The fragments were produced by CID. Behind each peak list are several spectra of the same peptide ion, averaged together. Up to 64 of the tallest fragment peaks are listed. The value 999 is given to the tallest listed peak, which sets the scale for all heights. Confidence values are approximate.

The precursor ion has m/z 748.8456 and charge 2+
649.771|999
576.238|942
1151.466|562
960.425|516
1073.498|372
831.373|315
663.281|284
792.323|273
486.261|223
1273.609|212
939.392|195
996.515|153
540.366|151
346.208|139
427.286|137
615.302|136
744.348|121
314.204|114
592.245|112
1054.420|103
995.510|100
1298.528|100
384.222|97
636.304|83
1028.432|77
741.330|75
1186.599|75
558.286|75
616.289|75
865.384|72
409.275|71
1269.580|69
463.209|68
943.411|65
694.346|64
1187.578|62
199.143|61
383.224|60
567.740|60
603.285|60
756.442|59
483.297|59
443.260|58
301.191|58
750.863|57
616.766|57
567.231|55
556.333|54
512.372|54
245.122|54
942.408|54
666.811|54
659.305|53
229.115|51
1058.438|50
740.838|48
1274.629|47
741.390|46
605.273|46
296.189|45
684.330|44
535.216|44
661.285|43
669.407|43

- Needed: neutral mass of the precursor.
  1495.677 Da; that is (m/z − 1.00728) times 2.

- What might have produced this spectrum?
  {"VVFPDFEAEAC[Carbamidomethyl]GR": "firm, 99%"}

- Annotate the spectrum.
  463.209 -> y4 | 592.245 -> y5 | 663.281 -> y6 | 792.323 -> y7 | 939.392 -> y8 | 1054.420 -> y9 | 1151.466 -> y10 | 576.238 -> y10++ | 1298.528 -> y11 | 649.771 -> y11++ | 199.143 -> b2 | 346.208 -> b3 | 443.260 -> b4 | 558.286 -> b5 | 567.231 -> y10-H2O++ | 245.122 -> internal FP | 567.740 -> y10-H2O++ isotope

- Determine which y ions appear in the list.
  y4, y5, y6, y7, y8, y9, y10 and y11.

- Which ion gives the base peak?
  Ion: y11++. m/z: 649.771. Corresponds to the last 11 residues (FPDFEAEACGR), charge 2+.

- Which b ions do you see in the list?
  b2, b3, b4 and b5.

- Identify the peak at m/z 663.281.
  At m/z 663.281 the ion is y6, which denotes the last 6 residues (AEACGR), charge 1+.